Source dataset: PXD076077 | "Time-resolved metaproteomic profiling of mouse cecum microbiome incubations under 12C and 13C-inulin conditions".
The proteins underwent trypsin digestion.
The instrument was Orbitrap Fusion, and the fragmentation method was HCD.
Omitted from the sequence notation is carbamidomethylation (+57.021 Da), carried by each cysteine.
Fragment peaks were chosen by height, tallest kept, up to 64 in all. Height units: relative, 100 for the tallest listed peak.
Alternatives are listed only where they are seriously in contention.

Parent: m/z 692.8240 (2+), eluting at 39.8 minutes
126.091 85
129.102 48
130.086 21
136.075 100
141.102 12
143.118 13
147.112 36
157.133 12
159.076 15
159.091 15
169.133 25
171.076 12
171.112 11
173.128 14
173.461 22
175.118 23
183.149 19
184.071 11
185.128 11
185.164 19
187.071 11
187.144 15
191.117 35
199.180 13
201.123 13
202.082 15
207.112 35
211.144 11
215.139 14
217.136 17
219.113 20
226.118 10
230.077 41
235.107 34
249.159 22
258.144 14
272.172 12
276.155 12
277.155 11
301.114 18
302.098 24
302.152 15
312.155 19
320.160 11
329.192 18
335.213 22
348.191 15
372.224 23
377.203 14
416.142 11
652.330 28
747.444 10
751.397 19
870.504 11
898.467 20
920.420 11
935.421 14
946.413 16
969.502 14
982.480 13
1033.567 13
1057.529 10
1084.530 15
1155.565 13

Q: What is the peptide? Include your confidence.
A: NDADAFVFQTEK [very strong]

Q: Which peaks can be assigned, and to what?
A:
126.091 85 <?>
129.102 48 <y1-H2O>
130.086 21 <y1-NH3>
136.075 100 <?>
141.102 12 <?>
143.118 13 <?>
147.112 36 <y1>
157.133 12 <?>
159.076 15 <?>
159.091 15 <?>
169.133 25 <?>
171.076 12 <?>
171.112 11 <?>
173.128 14 <?>
173.461 22 <?>
175.118 23 <?>
183.149 19 <?>
184.071 11 <?>
185.128 11 <?>
185.164 19 <?>
187.071 11 <?>
187.144 15 <?>
191.117 35 <?>
199.180 13 <?>
201.123 13 <?>
202.082 15 <a2>
207.112 35 <?>
211.144 11 <?>
215.139 14 <?>
217.136 17 <?>
219.113 20 <?>
226.118 10 <?>
230.077 41 <b2>
235.107 34 <?>
249.159 22 <?>
258.144 14 <y2-H2O>
272.172 12 <?>
276.155 12 <y2>
277.155 11 <?>
301.114 18 <b3>
302.098 24 <internal DAD>
302.152 15 <?>
312.155 19 <?>
320.160 11 <?>
329.192 18 <?>
335.213 22 <?>
348.191 15 <?>
372.224 23 <?>
377.203 14 <y3>
416.142 11 <b4>
652.330 28 <y5>
747.444 10 <?>
751.397 19 <y6>
870.504 11 <?>
898.467 20 <y7>
920.420 11 <?>
935.421 14 <?>
946.413 16 <?>
969.502 14 <y8>
982.480 13 <?>
1033.567 13 <?>
1057.529 10 <?>
1084.530 15 <y9>
1155.565 13 <y10>

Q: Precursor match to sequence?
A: Calc. m/z 692.8226, error +2.0 ppm.

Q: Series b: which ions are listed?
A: b2, b3 and b4.

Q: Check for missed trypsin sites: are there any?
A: No missed cleavages.

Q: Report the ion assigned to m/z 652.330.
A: m/z: 652.330 | Ion: y5 | Description: the last 5 residues (FQTEK), charge 1+